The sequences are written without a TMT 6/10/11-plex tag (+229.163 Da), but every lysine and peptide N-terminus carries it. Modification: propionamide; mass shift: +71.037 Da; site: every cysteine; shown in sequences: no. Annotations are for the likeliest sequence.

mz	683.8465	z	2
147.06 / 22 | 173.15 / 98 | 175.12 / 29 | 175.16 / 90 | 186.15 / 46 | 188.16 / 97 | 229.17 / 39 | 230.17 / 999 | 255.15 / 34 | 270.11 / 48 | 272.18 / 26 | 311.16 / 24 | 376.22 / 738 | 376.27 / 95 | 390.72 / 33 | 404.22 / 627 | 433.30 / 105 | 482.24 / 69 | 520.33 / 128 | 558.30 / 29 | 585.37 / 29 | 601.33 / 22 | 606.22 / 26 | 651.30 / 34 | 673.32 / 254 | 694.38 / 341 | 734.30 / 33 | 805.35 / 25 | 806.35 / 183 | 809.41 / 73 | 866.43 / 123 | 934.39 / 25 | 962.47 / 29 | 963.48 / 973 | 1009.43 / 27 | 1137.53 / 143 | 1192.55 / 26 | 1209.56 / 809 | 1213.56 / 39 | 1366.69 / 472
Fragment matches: y1 = 376.27, y2 = 433.30, y3 = 520.33, y4 = 694.38, y6 = 866.43, y7 = 963.48, y7++ = 482.24, b1 = 404.22, b4 = 673.32, a1 = 376.22, parent = 1366.69, int(PGD) = 270.11, whole tag = 230.17
Peptide candidates:
- CPGDCSGK	almost certain
Chemical formula: C50[13C]8H97N13[15N]2O18S2
Theoretical neutral mass: 1365.6787 Da
Matched intensity: 70%
Bonds covered: 6 of 7
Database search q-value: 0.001
Protein's organism: Mus musculus
Precursor neutral mass: 1365.678 Da
Order not fixed by the main ion series: G3-D4

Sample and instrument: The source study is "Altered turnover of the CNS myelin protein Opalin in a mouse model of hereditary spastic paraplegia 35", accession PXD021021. The biological material was derived from Mus musculus. The sample: material: brain myelin; mixed conditions: wild type and FA2H knockout at 6, 13 and 17 months. The digest was prepared with trypsin. Data were collected on LTQ Orbitrap Velos. Peaks come from MaxQuant's processed lists, in which most multiply charged fragments are given as 1+.